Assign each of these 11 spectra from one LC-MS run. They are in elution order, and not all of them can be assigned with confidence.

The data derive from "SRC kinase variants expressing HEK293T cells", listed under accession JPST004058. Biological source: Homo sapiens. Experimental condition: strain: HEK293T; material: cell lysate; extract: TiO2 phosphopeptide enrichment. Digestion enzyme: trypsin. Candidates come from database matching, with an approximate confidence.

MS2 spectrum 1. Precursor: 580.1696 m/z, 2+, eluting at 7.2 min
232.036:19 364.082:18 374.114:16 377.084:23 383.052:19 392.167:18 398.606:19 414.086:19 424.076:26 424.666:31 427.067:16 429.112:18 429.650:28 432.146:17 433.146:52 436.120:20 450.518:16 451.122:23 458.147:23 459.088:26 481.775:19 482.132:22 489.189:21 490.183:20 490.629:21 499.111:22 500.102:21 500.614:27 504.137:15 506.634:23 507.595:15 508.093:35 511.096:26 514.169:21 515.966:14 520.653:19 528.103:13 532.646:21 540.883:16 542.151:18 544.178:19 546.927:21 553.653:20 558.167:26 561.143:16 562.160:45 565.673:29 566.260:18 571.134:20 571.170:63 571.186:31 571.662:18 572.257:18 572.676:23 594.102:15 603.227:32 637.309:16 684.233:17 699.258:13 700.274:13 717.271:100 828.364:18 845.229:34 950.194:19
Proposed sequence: no reliable match

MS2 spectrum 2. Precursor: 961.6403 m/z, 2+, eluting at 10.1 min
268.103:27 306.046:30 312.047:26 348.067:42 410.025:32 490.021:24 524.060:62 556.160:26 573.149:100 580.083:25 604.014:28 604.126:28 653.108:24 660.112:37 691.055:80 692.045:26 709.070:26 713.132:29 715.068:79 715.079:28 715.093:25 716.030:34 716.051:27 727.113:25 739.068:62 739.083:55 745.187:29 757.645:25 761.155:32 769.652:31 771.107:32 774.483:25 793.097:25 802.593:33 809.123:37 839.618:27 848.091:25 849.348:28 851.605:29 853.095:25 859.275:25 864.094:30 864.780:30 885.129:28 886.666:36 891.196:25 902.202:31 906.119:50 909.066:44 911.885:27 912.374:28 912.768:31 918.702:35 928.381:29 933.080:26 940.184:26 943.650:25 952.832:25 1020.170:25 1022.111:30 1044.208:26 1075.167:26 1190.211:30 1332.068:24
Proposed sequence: no peptide assigned

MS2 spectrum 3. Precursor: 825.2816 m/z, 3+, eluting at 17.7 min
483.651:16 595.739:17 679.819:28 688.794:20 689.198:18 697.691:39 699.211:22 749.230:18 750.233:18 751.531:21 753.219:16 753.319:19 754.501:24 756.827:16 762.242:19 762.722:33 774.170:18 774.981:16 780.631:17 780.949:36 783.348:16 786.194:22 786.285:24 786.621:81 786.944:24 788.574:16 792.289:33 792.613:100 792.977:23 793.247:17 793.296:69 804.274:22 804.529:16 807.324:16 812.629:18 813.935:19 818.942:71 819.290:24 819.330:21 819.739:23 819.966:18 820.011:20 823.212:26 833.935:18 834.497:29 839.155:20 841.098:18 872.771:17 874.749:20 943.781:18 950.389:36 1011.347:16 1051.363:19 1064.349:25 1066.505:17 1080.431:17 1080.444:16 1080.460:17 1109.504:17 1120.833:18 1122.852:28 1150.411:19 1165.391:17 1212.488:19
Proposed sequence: no peptide assigned

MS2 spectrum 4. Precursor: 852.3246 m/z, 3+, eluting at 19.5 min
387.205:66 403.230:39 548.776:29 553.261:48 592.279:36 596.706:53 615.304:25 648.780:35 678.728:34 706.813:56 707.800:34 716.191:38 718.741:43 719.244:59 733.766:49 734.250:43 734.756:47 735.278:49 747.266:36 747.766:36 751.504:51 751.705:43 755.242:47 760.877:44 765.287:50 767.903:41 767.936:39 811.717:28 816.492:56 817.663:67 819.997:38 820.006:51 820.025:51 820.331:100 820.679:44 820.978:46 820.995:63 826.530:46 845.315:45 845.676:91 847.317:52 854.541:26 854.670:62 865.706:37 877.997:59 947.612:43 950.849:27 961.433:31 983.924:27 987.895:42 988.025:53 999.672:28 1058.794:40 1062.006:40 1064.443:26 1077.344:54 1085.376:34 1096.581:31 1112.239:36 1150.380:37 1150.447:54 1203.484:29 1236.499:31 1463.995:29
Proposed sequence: no peptide assigned

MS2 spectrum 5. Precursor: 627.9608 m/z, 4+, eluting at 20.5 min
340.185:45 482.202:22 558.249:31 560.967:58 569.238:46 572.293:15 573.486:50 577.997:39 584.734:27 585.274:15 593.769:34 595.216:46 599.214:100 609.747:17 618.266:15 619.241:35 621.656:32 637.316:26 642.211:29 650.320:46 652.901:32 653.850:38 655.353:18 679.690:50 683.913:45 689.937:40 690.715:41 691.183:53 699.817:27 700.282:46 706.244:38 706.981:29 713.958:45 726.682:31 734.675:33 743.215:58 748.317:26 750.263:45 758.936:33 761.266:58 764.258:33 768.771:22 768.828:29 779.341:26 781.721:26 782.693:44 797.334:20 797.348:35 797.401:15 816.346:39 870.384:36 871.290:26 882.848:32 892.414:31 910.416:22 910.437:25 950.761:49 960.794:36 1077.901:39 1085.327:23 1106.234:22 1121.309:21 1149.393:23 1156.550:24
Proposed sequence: not identified

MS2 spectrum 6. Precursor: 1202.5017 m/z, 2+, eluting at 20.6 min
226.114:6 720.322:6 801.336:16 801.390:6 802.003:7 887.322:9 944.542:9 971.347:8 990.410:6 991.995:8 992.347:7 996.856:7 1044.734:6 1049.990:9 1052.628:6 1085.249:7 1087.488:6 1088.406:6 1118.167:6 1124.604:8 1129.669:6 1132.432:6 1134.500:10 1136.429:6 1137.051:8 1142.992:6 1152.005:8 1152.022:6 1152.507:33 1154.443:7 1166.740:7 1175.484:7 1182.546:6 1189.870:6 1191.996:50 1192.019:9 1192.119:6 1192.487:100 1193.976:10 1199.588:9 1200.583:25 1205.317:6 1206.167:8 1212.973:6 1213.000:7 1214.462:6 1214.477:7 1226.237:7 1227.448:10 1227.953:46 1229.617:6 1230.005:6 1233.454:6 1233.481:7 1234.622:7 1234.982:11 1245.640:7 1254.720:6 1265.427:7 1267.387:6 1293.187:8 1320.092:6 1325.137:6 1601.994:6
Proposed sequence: no confident match

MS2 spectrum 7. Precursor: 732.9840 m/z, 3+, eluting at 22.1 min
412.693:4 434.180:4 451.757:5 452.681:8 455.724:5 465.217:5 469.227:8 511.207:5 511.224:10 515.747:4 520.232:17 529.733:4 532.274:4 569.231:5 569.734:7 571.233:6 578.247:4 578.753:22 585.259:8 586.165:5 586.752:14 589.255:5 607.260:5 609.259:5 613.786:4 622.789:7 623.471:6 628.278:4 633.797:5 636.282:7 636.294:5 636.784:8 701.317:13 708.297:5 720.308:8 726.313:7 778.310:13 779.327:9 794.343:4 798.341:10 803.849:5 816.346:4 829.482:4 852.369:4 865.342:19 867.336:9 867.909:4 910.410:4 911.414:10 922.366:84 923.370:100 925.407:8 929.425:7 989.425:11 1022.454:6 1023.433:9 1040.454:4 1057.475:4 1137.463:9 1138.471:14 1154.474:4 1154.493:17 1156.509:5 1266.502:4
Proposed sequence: no peptide assigned

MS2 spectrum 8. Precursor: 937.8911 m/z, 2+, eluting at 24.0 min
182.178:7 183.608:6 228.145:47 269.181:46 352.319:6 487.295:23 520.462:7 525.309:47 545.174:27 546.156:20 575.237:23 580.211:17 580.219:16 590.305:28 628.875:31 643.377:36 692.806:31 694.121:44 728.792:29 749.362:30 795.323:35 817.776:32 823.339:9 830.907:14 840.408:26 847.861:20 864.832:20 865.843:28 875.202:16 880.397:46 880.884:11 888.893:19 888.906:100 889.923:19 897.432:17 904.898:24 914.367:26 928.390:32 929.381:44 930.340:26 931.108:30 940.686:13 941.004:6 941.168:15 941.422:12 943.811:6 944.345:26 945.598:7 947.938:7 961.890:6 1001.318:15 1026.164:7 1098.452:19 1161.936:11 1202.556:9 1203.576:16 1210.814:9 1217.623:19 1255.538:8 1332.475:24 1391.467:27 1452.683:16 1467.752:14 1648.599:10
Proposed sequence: not identified

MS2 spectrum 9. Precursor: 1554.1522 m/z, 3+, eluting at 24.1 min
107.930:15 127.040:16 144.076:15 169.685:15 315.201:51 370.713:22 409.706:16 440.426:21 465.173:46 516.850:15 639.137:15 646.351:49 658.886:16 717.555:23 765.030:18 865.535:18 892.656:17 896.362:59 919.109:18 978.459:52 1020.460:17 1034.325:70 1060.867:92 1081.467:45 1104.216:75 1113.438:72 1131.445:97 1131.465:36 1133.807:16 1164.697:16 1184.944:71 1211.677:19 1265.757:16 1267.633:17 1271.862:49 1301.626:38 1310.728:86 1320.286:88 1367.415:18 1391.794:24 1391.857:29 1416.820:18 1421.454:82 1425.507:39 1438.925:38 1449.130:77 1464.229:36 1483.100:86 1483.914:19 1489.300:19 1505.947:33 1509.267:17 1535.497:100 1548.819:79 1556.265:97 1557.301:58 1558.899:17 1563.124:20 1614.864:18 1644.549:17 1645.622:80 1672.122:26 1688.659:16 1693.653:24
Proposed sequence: unassigned

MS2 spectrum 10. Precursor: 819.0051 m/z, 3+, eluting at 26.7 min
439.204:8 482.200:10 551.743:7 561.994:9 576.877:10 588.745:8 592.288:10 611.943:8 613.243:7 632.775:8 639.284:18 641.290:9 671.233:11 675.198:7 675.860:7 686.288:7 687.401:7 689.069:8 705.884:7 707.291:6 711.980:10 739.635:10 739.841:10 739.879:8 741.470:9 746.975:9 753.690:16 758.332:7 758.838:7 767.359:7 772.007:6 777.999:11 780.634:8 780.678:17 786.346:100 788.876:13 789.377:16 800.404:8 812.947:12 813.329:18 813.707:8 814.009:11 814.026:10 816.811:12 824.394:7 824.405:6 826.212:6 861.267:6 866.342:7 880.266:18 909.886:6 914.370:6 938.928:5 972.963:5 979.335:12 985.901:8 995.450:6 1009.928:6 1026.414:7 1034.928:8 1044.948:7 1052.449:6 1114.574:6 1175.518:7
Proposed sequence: no reliable match

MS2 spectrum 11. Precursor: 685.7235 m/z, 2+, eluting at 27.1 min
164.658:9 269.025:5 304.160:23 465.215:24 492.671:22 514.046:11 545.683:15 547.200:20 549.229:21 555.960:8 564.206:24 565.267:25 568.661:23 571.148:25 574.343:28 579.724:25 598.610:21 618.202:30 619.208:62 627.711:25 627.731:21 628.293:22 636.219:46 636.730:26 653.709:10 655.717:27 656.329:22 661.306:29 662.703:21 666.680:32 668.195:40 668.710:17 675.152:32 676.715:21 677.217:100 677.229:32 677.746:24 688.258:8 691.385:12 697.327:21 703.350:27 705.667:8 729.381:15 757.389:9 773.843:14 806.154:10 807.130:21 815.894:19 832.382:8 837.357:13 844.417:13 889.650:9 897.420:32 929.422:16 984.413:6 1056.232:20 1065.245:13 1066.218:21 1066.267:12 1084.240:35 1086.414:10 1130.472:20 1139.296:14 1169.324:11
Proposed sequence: unidentified